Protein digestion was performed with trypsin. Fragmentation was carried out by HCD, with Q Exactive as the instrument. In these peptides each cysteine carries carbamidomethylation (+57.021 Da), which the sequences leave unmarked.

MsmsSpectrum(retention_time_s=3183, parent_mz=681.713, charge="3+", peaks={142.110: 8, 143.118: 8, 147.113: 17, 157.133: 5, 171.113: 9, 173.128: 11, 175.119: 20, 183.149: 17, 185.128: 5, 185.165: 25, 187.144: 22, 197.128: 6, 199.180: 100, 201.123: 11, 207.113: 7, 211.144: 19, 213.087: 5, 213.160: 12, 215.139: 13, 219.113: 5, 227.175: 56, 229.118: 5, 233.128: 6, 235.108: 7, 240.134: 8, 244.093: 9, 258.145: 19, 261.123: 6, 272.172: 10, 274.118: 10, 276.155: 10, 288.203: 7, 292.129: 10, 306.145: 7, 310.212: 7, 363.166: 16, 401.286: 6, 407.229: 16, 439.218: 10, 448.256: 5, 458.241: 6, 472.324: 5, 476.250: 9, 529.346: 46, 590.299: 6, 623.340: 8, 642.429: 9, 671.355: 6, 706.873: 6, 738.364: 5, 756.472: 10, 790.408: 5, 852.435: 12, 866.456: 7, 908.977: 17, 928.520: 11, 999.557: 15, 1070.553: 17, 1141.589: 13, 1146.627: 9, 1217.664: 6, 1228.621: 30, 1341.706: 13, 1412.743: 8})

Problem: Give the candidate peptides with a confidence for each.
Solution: ILLGSFALSAGFKDALYEK
Estimated probability: 0.99

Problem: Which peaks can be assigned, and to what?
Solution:
a2: 199.180
b2: 227.175
y11: 1228.621
y2-H2O: 258.145
y1: 147.113
y9: 1070.553
y17²⁺: 908.977
int. GSFA: 363.166
y12: 1341.706
y10: 1141.589
y16²⁺: 852.435
int. LS: 201.123
int. LS-CO: 173.128
int. GSF-H2O: 274.118
y3: 439.218
int. GSF: 292.129
y2: 276.155
int. LG: 171.113
y5: 623.340
int. LG-CO: 143.118
y13: 1412.743
int. SFA: 306.145
y7: 866.456
int. SF-CO: 207.113
int. SF: 235.108
y13²⁺: 706.873
y12²⁺: 671.355
y6: 738.364
int. AL: 185.128
int. AL-CO: 157.133
int. FA: 219.113

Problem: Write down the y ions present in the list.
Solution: y1, y2, y3, y5, y6, y7, y9, y10, y11, y12, y13, y16 and y17.

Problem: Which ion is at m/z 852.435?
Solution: m/z 852.435 is identified as y16²⁺, representing the last 16 residues (GSFALSAGFKDALYEK), charge 2+.

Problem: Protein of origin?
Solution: Glutamyl-tRNA(Gln) amidotransferase subunit A (gatA, B5Y6V0, Coprothermobacter proteolyticus), residues 346 to 364.